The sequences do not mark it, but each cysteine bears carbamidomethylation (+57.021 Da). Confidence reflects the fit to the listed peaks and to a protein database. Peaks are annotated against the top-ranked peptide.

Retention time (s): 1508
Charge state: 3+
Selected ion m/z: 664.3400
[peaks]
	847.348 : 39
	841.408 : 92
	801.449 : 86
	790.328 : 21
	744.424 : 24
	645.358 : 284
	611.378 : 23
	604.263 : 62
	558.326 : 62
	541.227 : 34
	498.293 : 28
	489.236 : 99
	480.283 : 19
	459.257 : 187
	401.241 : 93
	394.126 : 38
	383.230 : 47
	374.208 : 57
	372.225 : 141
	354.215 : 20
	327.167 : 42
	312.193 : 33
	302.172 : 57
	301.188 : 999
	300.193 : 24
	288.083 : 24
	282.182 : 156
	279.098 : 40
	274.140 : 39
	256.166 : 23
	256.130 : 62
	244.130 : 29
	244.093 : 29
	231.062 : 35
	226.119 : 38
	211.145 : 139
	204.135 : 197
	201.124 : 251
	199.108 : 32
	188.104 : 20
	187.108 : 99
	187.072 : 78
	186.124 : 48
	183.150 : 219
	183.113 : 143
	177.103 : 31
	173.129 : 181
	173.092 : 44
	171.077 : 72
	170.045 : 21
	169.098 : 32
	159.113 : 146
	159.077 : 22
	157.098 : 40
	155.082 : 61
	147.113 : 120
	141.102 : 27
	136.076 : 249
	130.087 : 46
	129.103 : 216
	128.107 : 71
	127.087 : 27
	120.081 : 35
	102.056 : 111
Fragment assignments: {"y(1) +K": 147.113, "y(2) +G": 204.135, "y(3) +P": 301.188, "y(4) +A": 372.225, "y(5) +S": 459.257, "y(6) +V": 558.326, "y(7) +S": 645.358, "y(8) +V": 744.424, "y(9) +G": 801.449, "b(2) +VT": 201.124, "b(3) +V": 300.193, "b(4) +T": 401.241, "b(5) +P": 498.293, "b(6) +I": 611.378, "y(1)-H2O": 129.103, "y(1)-NH3": 130.087, "y(2)-H2O": 186.124, "y(2)-NH3": 187.108, "y(4)-H2O": 354.215, "b(2)-H2O": 183.113, "b(3)-H2O": 282.182, "b(4)-H2O": 383.230, "b(5)-H2O": 480.283, "a(2)": 173.129, "internal PG-CO": 127.087, "internal AP-CO": 141.102, "internal PG": 155.082, "internal GV": 157.098, "internal SA": 159.077, "internal AP": 169.098, "internal PI-CO": 183.150, "internal GE": 187.072, "internal TP": 199.108, "internal PI": 211.145, "internal APG": 226.119, "internal DD": 231.062, "internal GEG": 244.093, "internal GVS": 244.130, "internal SAP": 256.130, "internal SVS": 274.140, "internal YD": 279.098, "internal DDG": 288.083, "internal TVT": 302.172, "internal TPI": 312.193, "internal PIY": 374.208, "internal YDD": 394.126, "internal PIYD": 489.236, "internal PIYDD": 604.263, "imm E": 102.056, "imm Y": 136.076}
Best match: VTVTPIYDDGEGVSVSAPGK
Reliability: near certain, 99%
Mods: none
Calculated mass: 1989.9895 Da
Matched intensity: 88%
Bonds covered: 14 of 19
Source protein: Collagen alpha-1(XIV) chain (COL14A1, A0A9L0RD15)
Protein positions: 806-825
Taxon: Equus caballus
Neutral mass: 1989.998 Da

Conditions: Sample source (organism): Equus caballus. Sample details: material: superficial digital flexor tendon interfascicular matrix; time: 0 days (not weight-bearing). Proteolysis was carried out with trypsin. Instrument | Q Exactive.